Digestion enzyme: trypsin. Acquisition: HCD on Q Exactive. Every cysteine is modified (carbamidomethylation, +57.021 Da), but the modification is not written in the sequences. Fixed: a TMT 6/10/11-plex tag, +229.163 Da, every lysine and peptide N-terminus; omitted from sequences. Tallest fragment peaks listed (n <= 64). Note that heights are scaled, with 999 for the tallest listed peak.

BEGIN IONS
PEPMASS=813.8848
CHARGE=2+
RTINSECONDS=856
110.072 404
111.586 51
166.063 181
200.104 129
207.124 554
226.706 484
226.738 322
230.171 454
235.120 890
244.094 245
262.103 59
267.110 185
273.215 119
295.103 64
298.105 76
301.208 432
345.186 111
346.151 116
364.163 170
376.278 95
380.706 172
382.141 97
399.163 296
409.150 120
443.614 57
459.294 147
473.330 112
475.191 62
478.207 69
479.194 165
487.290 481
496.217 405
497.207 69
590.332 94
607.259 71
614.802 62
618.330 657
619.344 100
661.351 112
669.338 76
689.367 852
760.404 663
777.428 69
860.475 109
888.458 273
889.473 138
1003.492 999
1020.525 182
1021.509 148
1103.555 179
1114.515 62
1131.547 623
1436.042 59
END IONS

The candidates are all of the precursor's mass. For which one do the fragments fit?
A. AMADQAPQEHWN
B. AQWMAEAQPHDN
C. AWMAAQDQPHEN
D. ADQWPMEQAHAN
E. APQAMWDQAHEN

AWMAAQDQPHEN, choice C.

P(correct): 90%
Labelled peaks:
* 110.07 = imm(H)
* 200.10 = int AQ
* 207.12 = int PH-CO
* 230.17 = cleaved tag
* 235.12 = int PH
* 244.09 = y2-H2O
* 262.10 = y2
* 267.11 = int HE
* 273.22 = a1
* 301.21 = b1
* 346.15 = int PHE-H2O
* 364.16 = int PHE
* 382.14 = y3-NH3
* 399.16 = y3
* 459.29 = a2
* 478.21 = y4-H2O
* 479.19 = y4-NH3
* 487.29 = b2
* 496.22 = y4
* 590.33 = a3
* 618.33 = b3
* 619.34 = b3 isotope
* 689.37 = b4
* 760.40 = b5
* 860.48 = a6
* 888.46 = b6
* 889.47 = b6 isotope
* 1003.49 = b7
* 1103.56 = a8
* 1114.52 = b8-NH3
* 1131.55 = b8